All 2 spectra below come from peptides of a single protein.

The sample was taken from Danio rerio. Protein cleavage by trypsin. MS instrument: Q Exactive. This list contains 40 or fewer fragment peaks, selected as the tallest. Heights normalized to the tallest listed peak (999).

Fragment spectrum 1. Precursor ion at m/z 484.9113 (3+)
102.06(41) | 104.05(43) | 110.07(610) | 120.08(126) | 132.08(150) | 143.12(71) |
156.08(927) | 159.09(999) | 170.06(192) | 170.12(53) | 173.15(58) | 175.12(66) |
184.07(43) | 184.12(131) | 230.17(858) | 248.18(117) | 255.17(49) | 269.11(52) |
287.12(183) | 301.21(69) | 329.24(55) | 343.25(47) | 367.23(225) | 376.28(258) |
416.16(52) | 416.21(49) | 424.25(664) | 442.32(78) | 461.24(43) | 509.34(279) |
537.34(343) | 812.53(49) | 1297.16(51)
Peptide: [+229.1629]-HGLWGSGLEMH (99%)
Annotation: 159.09 immonium W; 156.08 y1; 230.17 intact tag; 424.25 b2; 110.07 immonium H; 537.34 b3; 509.34 a3; 367.23 b1; 287.12 y2; 184.12 b1++; 416.16 y3; 269.11 y2-H2O; 104.05 immonium M; 102.06 immonium E

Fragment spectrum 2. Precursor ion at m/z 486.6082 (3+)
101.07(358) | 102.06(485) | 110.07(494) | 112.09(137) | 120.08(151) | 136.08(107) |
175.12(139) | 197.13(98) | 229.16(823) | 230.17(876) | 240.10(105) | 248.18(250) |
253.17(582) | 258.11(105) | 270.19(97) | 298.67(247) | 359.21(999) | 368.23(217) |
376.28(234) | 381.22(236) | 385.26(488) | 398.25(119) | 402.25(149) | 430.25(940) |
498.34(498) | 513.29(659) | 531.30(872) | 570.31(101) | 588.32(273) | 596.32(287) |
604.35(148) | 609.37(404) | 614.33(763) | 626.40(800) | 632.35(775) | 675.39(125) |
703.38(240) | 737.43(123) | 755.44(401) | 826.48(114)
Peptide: [+229.1629]-EATTAEQLRPL (99%)
Annotation: 359.21 b1; 430.25 b2; 230.17 intact tag; 531.30 b3; 229.16 y2; 626.40 y5; 632.35 b4; 614.33 b4-H2O; 513.29 b3-H2O; 498.34 y4; 385.26 y3; 102.06 immonium E; 609.37 y5-NH3; 755.44 y6; 101.07 immonium Q; 703.38 b5; 368.23 y3-NH3; 402.25 a2; 604.35 a4; 112.09 immonium R-NH3; 675.39 a5; 737.43 y6-H2O; 398.25 int. QLR; 826.48 y7; 258.11 int. EQ; 240.10 int. EQ-H2O; 270.19 int. LR

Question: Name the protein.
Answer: Betaine--homocysteine S-methyltransferase 1 (bhmt, Q32LQ4).

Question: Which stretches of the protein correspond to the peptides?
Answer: HGLWGSGLEMH (323-333), EATTAEQLRPL (382-392).

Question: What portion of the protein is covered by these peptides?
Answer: They account for 22 of the protein's 400 residues (6%).